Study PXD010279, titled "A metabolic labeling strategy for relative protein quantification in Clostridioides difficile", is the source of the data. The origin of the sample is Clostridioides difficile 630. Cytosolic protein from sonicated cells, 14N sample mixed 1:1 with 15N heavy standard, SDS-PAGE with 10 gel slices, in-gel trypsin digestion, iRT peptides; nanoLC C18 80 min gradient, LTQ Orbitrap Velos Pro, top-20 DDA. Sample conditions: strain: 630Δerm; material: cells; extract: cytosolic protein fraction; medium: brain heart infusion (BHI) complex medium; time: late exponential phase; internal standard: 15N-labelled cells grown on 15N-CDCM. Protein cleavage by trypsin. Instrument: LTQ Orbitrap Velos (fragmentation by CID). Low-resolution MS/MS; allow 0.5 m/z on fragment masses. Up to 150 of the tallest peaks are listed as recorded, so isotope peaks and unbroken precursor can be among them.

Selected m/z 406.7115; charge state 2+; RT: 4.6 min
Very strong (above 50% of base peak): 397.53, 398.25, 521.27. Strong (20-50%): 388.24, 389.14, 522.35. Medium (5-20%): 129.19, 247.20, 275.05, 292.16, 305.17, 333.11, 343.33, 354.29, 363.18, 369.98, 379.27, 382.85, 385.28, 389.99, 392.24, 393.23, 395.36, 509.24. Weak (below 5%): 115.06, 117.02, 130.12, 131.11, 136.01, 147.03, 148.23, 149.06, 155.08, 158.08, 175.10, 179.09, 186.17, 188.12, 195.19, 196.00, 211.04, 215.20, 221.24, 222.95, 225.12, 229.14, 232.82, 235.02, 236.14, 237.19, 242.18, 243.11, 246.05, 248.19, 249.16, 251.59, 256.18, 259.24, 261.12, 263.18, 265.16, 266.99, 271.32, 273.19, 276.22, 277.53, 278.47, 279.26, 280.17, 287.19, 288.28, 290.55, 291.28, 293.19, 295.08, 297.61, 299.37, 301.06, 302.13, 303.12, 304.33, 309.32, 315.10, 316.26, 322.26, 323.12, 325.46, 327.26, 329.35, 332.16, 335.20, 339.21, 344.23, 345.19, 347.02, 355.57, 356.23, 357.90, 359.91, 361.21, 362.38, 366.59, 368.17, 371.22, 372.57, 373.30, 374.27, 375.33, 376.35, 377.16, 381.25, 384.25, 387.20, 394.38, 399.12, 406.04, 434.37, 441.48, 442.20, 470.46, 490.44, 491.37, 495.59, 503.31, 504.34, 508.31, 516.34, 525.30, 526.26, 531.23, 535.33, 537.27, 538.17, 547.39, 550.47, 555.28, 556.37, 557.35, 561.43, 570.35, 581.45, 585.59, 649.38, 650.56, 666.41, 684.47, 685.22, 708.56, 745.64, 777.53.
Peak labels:
ion	m/z
y1	147.03
y3	305.17
y5	521.27
b2	292.16
b3	379.27
y1-H2O	129.19
y3-H2O	287.19
y5-H2O	503.31
b2-NH3	275.05
b3-H2O	361.21
p-H2O++	397.53
y5-H2O isotope	504.34
y5 isotope	522.35
Peptide: YKSETGK, good
Chemical formula: C35H57N9O13
Precursor mass error: +1.1 ppm
Explained intensity: 38%
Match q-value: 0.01
Protein: (R)-2-hydroxyisocaproyl-CoA dehydratase beta subunit (hadC, Q5U923)
Location: 22-28
Taxon: Clostridioides difficile
Stretches of unproven order: Y1-K2, T5-G6